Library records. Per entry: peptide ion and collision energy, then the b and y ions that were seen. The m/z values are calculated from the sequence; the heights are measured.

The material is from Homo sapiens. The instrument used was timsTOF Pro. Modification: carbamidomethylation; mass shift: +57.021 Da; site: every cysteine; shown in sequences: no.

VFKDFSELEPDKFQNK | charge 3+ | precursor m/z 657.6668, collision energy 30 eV
247.144(7261) b2
261.156(9287) y2
332.692(5835) y5^2+
375.239(6069) b3
389.214(7739) y3
438.732(7383) y7^2+
483.750(2976) b8^2+
490.266(8691) b4
503.254(6665) y8^2+
536.283(6069) y4
548.271(2500) b9^2+
559.796(5117) y9^2+
624.317(4404) y10^2+
637.334(3215) b5
664.378(4285) y5
667.833(7261) y11^2+
741.367(8691) y12^2+
779.405(3333) y6
791.893(7500) b13^2+
798.881(10000) y13^2+
853.409(6904) b7
855.922(3333) b14^2+
862.928(5952) y14^2+
876.457(7617) y7
936.462(7739) y15^2+
966.493(9404) b8
1005.500(1428) y8
1095.536(2500) b9
1118.584(2380) y9

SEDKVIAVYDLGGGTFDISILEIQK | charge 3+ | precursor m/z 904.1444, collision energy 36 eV
275.171(2644) y2
388.255(2379) y3
421.735(2158) b8^2+
472.295(2512) y8^2+
517.298(2512) y4
559.272(2423) b5
560.780(10000) b10^2+
603.342(2291) y10^2+
617.322(441) b11^2+
630.382(1851) y5
645.832(1851) b12^2+
672.356(5112) b6
674.343(881) b13^2+
710.888(2158) y13^2+
739.398(2512) y14^2+
743.393(1146) b7
743.466(441) y6
753.378(2291) b15^2+
795.940(4185) y15^2+
830.498(2291) y7
842.462(4404) b8
884.425(3171) b17^2+
934.986(1146) y17^2+
943.582(1542) y8
984.483(1807) b19^2+
984.520(2379) y18^2+
1005.525(969) b9
1020.038(925) y19^2+
1058.609(1895) y9
1097.568(1938) b21^2+
1120.552(2202) b10
1162.089(1101) b22^2+
1205.678(1366) y10
1218.631(617) b23^2+
1233.636(3040) b11
1290.658(1718) b12
1306.725(1013) y11
1347.679(1542) b13
1363.747(529) y12
1420.768(1586) y13
1477.790(485) y14

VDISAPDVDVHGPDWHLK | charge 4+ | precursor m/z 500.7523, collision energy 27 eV
215.103(4861) b2
260.197(4766) y2
328.187(3831) b3
397.256(2524) y3
398.211(5513) y6^2+
415.219(2150) b4
426.722(3083) y7^2+
486.256(1963) b5
495.251(5703) y8^2+
544.785(5605) y9^2+
583.309(3364) b6
583.335(1028) y4
602.299(3926) y10^2+
603.293(2336) b12^2+
651.820(8877) b13^2+
651.833(3552) y11^2+
709.333(10000) b14^2+
709.347(7290) y12^2+
757.873(8130) y13^2+
793.392(4485) y14^2+
795.415(1215) y6
797.404(4111) b8
836.908(2242) y15^2+
852.436(4673) y7
989.495(2056) y8
1088.564(5142) y9

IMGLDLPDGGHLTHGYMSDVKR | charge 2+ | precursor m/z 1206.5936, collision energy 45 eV
402.282(6875) y3
530.264(10000) b5
643.348(9585) b6
735.382(7500) y6
855.428(2917) b8
1106.530(10000) b11

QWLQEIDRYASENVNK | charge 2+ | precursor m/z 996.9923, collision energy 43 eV
315.145(4465) b2
360.224(10000) y3
474.267(2427) y4
556.288(2524) b4
603.310(3398) y5
685.330(5049) b5
690.342(6602) y6
761.379(5244) y7
1080.543(971) y9
1303.643(3496) b10

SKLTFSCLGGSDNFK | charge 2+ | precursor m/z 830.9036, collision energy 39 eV
216.134(6431) b2
294.181(6328) y2
329.218(6938) b3
408.224(6733) y3
430.266(9492) b4
523.251(6836) y4
577.334(6938) b5
610.283(5410) y5
664.366(6226) b6
667.305(4592) y6
724.326(7451) y7
824.397(6733) b7
837.410(2551) y8
937.481(1224) b8
994.503(1021) b9
997.441(5610) y9
1051.524(1021) b10
1084.473(10000) y10
1138.556(4795) b11
1231.541(4795) y11
1253.583(4695) b12
1332.589(3367) y12
1367.626(2142) b13
1445.673(1122) y13

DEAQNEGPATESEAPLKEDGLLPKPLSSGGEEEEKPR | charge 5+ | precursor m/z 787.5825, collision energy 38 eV
245.077(5479) b2
316.114(3740) b3
400.267(2087) y3
444.173(10000) b4
487.233(4609) y8^2+
515.744(2087) y9^2+
529.309(8086) y4
558.215(2522) b5
559.260(6436) y10^2+
602.776(2087) y11^2+
658.352(1044) y5
659.318(5913) y12^2+
687.258(6436) b6
707.844(9824) y13^2+
744.279(2000) b7
787.394(9390) y6
820.418(8521) y15^2+
876.960(956) y16^2+
916.437(956) y7
962.013(2174) y18^2+
973.458(3130) y8
1019.526(956) y19^2+
1030.480(870) y9
1084.047(3999) y20^2+
1117.512(2000) y10
1142.460(2174) b11
1204.637(2347) y22^2+
1253.163(2174) y23^2+
1317.628(6089) y12

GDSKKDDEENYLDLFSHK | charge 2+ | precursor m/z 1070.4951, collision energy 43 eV
371.204(2241) y3
388.183(8794) b4
516.278(3794) b5
518.272(10000) y4
631.305(5171) b6
631.356(6724) y5
746.332(7759) b7
746.383(3794) y6
859.467(1897) y7
875.374(5518) b8
1004.417(4482) b9
1394.607(3794) b12
1509.686(5688) y12

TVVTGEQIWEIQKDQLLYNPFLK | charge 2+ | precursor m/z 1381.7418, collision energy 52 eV
300.192(5000) b3
401.239(1428) b4
504.318(4714) y4
587.304(3713) b6
618.361(3857) y5
715.362(10000) b7
781.424(3572) y6
828.446(9287) b8
1014.525(1571) b9
1250.678(3428) y10
1256.652(1857) b11